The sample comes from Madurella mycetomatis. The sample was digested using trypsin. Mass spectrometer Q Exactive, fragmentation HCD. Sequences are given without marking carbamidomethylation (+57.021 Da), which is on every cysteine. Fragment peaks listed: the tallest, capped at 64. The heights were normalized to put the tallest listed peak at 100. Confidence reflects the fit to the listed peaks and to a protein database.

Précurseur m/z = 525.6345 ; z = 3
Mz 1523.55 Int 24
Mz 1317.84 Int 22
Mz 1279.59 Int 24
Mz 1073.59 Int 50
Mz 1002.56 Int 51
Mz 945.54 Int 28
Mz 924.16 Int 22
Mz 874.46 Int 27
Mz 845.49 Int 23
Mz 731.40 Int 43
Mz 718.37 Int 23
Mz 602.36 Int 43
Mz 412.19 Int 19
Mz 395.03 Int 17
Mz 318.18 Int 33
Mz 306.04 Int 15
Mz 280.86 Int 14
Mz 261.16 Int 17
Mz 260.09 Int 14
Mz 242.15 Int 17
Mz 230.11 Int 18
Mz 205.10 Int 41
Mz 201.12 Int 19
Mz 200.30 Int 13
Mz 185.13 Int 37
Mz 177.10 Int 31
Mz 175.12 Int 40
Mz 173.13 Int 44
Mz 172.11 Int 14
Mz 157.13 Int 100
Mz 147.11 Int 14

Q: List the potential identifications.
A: ALGFLAGTLEALDRK
Reliability: very high

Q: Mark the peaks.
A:
147.11  y1
602.36  y5
945.54  y8
1002.56  y9
1073.59  y10
185.13  b2
242.15  b3
731.40  b8
157.13  a2
177.10  internal GF-CO
205.10  internal GF
230.11  internal AGT
318.18  internal LGF

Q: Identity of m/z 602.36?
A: m/z 602.36 is identified as y5, representing the last 5 residues (ALDRK), charge 1+.

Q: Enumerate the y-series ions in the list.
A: y1, y5, y8, y9 and y10.

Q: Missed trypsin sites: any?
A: No cut occurred after R14, so the count is 1.

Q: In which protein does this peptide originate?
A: MMS19 nucleotide excision repair protein (MMYC01_209383, A0A175VRK3), residues 101 to 115.